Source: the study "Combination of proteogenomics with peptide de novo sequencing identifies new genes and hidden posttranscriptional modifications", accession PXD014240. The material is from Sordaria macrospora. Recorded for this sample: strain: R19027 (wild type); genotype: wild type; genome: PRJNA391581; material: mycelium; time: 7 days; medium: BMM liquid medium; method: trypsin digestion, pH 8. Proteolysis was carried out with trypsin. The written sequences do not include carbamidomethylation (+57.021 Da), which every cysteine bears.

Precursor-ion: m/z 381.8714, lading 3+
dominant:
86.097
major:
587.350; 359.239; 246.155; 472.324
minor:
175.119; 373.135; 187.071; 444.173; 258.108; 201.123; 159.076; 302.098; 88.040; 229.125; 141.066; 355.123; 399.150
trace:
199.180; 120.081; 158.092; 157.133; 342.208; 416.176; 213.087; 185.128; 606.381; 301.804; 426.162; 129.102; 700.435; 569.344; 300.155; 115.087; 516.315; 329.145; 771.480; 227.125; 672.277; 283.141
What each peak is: immonium L/I = 86.097, immonium D = 88.040, internal AI-CO = 157.133, y1-NH3 = 158.092, a2 = 159.076, y1 = 175.119, internal AI = 185.128, b2 = 187.071, y2 = 246.155, b3 = 258.108, internal DAI = 300.155, internal DAD = 302.098, b4-H2O = 355.123, y3 = 359.239, b4 = 373.135, a5 = 416.176, b5-H2O = 426.162, b5 = 444.173, y4 = 472.324, y5-H2O = 569.344, y5 = 587.350, b7 = 672.277, y6 = 700.435
Interpretation: ADADAIDLIAR (0.99)
PTMs: none
Calculated mass: 1142.5932 Da
Error: -0.7 ppm
Matched intensity: 84%
Protein match: Protein kinase domain-containing protein (SMACR_04408, A0A8S8ZN98)
Protein positions: 266-276
Taxon: Sordaria macrospora
Neutral mass: 1142.592 Da
Residues the ladder does not order: A1-D2